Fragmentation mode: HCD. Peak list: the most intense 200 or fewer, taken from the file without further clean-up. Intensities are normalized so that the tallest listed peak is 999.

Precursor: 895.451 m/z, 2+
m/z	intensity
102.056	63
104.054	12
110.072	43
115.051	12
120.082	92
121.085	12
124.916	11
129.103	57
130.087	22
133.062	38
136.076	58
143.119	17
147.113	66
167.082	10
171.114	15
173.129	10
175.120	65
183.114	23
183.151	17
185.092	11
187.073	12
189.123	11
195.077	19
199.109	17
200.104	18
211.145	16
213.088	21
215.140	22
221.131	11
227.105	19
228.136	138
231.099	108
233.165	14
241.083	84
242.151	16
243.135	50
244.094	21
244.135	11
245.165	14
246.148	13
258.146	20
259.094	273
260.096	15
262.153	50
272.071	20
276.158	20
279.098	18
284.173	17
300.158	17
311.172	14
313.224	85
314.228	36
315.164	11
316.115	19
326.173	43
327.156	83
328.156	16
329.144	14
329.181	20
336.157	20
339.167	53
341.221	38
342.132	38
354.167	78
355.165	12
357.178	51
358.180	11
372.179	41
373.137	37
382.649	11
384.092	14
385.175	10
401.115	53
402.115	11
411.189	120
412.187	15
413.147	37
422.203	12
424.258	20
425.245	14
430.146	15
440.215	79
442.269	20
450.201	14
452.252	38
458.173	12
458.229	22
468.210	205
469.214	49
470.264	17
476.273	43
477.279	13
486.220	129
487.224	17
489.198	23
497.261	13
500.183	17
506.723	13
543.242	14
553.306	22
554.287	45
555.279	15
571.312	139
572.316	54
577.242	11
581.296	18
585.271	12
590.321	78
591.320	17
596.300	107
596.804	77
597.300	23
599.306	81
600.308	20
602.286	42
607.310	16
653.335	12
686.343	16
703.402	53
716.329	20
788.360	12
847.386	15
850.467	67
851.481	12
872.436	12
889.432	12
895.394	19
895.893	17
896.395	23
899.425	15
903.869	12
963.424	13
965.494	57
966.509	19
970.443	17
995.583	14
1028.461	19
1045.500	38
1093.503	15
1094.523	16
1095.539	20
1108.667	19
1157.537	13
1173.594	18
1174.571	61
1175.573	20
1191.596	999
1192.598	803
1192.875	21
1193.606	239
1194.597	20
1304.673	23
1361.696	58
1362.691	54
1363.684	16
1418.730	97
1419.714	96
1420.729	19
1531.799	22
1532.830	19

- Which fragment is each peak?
  102.056 is a1 | 115.051 is int(GG) | 120.082 is Imm-F | 121.085 is Imm-F 13C | 129.103 is y1-H2O | 130.087 is y1-NH3 | 143.119 is int(LG-CO) | 147.113 is y1 | 171.114 is int(LG) | 183.151 is int(LP-CO) | 199.109 is int(PE-CO) | 211.145 is int(LP) | 215.140 is int(EL-CO) | 227.105 is int(PE) | 228.136 is int(LN) | 231.099 is a2 | 241.083 is b2-H2O | 243.135 is int(EL) | 258.146 is y2-H2O | 259.094 is b2 | 260.096 is b2 13C | 276.158 is y2 | 300.158 is int(ELG) | 341.221 is int(LGGL) | 342.132 is int(PED) | 354.167 is b3-H2O | 357.178 is int(ELGG) | 358.180 is int(ELGG) 13C | 372.179 is b3 | 411.189 is b4-H2O | 458.229 is a5 | 468.210 is b5-H2O | 469.214 is b5-H2O 13C | 476.273 is y4 | 477.279 is y4 13C | 486.220 is b5 | 487.224 is b5 13C | 489.198 is int(PEDF) | 571.312 is a6 | 572.316 is a6 13C | 581.296 is b6-H2O | 590.321 is y5 | 591.320 is y5 13C | 596.300 is y10(2+) | 596.804 is y10(2+) 13C | 599.306 is b6 | 600.308 is b6 13C | 602.286 is int(PEDFL) | 703.402 is y6 | 716.329 is int(PEDFLN) | 850.467 is y7 | 965.494 is y8 | 1094.523 is y9 | 1173.594 is y10-H2O | 1174.571 is y10-NH3 | 1175.573 is y10-NH3 13C | 1191.596 is y10 | 1192.598 is y10 13C | 1193.606 is y10 13C2 | 1304.673 is y11 | 1361.696 is y12 | 1362.691 is y12 13C | 1363.684 is y12 13C2 | 1418.730 is y13 | 1531.799 is y14

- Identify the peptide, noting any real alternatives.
  Q[Deamidated]ELGGLPEDFLNSLEK
Match probability: 0.99

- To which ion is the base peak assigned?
  The ion observed at m/z 1191.596 is y10. It represents the last 10 residues (PEDFLNSLEK), charge 1+.

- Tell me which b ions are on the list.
  b2, b3, b5 and b6.

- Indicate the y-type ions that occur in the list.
  y1, y2, y4, y5, y6, y7, y8, y9, y10, y11, y12, y13 and y14.

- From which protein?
  Thimet oligopeptidase (THOP1, P52888), residues 194 to 209.